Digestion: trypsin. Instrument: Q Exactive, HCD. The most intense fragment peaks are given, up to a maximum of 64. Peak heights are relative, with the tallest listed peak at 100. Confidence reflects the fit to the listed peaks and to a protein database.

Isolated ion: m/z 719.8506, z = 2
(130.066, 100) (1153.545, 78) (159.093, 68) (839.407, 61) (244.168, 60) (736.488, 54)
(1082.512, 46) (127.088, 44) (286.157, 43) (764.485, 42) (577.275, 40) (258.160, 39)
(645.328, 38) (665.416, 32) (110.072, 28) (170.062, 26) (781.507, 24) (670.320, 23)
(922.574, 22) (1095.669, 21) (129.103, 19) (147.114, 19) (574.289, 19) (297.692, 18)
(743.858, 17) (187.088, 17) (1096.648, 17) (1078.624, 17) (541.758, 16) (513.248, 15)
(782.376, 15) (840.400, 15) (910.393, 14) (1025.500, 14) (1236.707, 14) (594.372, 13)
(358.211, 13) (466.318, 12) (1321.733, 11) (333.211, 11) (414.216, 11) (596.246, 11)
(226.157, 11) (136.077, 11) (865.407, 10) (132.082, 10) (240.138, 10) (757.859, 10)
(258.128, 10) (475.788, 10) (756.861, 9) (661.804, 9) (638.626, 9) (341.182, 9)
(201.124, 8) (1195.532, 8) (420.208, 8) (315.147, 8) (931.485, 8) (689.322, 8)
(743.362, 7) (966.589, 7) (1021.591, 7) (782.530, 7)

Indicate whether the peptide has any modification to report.
No modification to report.

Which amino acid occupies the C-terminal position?
Lysine (K)

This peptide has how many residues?
13 residues.

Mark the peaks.
y(11) at 1153.545 | W immonium at 159.093 | y(8) at 839.407 | y(2) at 244.168 | y(10) at 1082.512 | b(2) at 286.157 | y(11)^2 at 577.275 | a(2) at 258.160 | y(6) at 645.328 | H immonium at 110.072 | y(12)^2 at 670.320 | y(1)-H2O at 129.103 | y(1) at 147.114 | y(5) at 574.289 | y(10)^2 at 541.758 | y(9)^2 at 513.248 | y(7) at 782.376 | y(9) at 1025.500 | y(3) at 358.211 | b(4) at 414.216 | y(2)-H2O at 226.157 | b(8) at 865.407 | internal WA at 258.128 | y(12)-NH3^2 at 661.804 | y(3)-NH3 at 341.182 | b(11) at 1195.532 | y(8)^2 at 420.208 | internal WAG at 315.147

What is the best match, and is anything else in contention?
1. VWAGWGHASENPK [0.99]

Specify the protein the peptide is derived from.
Acetyl-CoA carboxylase 1 (ACACA, Q13085), residues 205 to 217; number of other genes with the same peptide: 1.

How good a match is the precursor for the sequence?
m/z (calc) = 719.8468; error = +5.3 ppm.

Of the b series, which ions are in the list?
b2, b4, b8 and b11.

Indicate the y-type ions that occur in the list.
y1, y2, y3, y5, y6, y7, y8, y9, y10, y11 and y12.